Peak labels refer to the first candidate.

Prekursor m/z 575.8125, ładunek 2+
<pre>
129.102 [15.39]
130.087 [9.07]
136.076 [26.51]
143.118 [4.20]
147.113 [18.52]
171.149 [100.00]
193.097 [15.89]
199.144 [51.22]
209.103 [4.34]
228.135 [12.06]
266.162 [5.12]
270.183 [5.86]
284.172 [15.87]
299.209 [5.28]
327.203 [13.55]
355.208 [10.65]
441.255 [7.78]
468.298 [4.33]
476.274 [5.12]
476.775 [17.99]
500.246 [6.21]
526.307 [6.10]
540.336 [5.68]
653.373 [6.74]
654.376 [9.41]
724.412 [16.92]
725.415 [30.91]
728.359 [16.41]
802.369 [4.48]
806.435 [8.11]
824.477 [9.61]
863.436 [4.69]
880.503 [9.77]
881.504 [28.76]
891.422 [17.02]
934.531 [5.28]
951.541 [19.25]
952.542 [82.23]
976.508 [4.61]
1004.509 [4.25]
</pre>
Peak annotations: {"y1 +K": 147.113, "b4": 500.246, "b6 +VE": 728.359, "b7 +Y": 891.422, "b8 +I": 1004.509, "y1-H2O": 129.102, "y1-NH3": 130.087, "y8-H2O": 976.508, "imm. Y": 136.076}
Proposed sequence: RIDDVEYIK (confidence 0.98)
Molecular formula: C51H83N13O17; Error: +6.5 ppm; Matched intensity: 18%; Backbone bonds with an ion: 4 of 8; Order not fixed by the main ion series: R1-D4, V5-E6

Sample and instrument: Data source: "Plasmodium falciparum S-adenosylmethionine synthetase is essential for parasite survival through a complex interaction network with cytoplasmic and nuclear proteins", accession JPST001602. Sample details: organism: Plasmodium falciparum; strain: NF54; extract: streptavidin pull-down of biotinylated proteins; method: nanoLC-MS/MS Orbitrap Exploris 480 DDA positive mode. The protease used was trypsin. Fragmentation type: HCD.